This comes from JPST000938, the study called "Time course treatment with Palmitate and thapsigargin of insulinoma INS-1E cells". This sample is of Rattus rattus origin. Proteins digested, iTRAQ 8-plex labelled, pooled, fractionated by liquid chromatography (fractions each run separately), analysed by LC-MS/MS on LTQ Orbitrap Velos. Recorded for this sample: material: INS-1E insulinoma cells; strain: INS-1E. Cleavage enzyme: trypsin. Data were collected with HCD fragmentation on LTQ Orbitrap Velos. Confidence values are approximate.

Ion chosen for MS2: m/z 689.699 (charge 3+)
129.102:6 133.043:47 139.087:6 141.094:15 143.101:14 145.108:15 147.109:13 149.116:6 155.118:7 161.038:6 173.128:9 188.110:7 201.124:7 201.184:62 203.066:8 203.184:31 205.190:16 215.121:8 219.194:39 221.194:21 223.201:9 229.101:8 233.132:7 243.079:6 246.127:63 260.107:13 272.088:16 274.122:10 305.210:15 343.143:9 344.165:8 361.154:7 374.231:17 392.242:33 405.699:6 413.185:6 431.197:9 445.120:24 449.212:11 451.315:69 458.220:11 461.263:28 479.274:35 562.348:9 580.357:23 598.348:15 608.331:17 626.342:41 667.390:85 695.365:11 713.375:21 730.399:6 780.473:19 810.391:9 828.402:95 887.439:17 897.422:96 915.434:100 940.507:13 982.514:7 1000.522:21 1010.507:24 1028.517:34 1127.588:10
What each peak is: 451.32 y_1, 580.36 y_2, 667.39 y_3, 780.47 y_4, 940.51 y_5, 392.24 b_1, 479.27 b_2, 626.34 b_3, 713.38 b_4, 828.40 b_5, 915.43 b_6, 1028.52 b_7, 1127.59 b_8, 562.35 y_2-H2O, 461.26 b_2-H2O, 608.33 b_3-H2O, 695.37 b_4-H2O, 810.39 b_5-H2O, 897.42 b_6-H2O, 1010.51 b_7-H2O, 598.35 a_3, 887.44 a_6, 1000.52 a_7, 173.13 int. SL-CO, 201.12 int. SL, 203.07 int. SD, 246.13 int. C[Carbamidomethyl]I-CO, 260.11 int. VC[Carbamidomethyl], 274.12 int. C[Carbamidomethyl]I, 343.14 int. C[Carbamidomethyl]IS-H2O, 361.15 int. C[Carbamidomethyl]IS, 133.04 imm C(cam), 305.21 cleaved tag
Likeliest peptide: [iTRAQ8plex]-SSFSDSLVC[Carbamidomethyl]ISEK[iTRAQ8plex] (almost certain, 99%)
Mods: an iTRAQ 8-plex tag on the N-terminus, carbamidomethylation on C9 and an iTRAQ 8-plex tag on K13 | Cleavages seen: 12 of 12 | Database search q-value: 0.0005 | Protein: Crystallin beta-gamma domain containing 3 (Crybg3, M0RDY6) | Protein positions: 1472-1484 | Order taken from the database: none